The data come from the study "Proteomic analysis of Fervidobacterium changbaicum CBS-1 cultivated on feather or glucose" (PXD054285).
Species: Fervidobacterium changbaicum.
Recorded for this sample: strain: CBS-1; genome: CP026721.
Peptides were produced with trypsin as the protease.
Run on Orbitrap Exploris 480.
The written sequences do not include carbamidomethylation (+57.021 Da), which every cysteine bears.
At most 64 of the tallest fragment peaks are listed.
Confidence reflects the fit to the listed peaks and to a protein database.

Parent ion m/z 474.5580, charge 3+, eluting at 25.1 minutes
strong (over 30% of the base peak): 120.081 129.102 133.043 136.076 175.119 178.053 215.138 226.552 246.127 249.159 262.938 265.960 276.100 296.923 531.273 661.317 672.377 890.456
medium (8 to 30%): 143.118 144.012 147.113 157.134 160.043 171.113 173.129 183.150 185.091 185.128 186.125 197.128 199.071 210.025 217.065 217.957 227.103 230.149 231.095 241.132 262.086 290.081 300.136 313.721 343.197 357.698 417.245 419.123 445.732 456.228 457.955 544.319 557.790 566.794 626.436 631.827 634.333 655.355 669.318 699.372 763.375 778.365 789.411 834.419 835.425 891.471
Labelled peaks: y_1 +R (175.12), y_3 +IE (417.25), y_5 +ED (661.32), y_6 +K (789.41), y_7 +T (890.46), y_7²⁺ (445.73), y_9²⁺ +EI (566.79), b_2 +CE (290.08), b_3 +E (419.12), y_9-H2O²⁺ (557.79), a_1 (133.04), a_2 (262.09)
First choice: CEEITKEDIER (0.99)
Mods: only the fixed ones | Theoretical neutral mass: 1420.6504 Da | Backbone bonds with an ion: 7 of 10 | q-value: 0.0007 | Protein's organism: Fervidobacterium changbaicum | Observed mass: 1420.652 Da